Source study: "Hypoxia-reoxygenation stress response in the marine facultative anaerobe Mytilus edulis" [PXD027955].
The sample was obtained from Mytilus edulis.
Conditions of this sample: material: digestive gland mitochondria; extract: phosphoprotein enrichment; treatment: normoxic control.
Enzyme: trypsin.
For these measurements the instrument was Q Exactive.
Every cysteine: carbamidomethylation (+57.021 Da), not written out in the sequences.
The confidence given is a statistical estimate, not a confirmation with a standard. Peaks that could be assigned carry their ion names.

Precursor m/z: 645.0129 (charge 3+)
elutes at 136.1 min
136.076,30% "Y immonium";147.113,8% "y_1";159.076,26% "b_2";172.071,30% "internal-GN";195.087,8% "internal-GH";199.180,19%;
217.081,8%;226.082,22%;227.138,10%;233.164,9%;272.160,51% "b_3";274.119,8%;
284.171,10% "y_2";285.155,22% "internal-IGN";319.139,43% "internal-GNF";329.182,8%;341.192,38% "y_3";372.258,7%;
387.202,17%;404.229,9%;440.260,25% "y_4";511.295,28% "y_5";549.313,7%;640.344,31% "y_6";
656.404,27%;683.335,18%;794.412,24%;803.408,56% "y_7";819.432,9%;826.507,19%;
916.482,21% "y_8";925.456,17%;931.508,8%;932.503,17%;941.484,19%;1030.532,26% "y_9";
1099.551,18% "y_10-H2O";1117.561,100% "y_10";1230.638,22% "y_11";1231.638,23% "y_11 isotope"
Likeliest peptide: SAIIGNFISNLYEAVGHK
ID confidence: 0.99
Not ruled out: nothing close
Monoisotopic mass: 1932.0105 Da | Intensity explained: 69% | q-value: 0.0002 | Precursor neutral mass: 1932.017 Da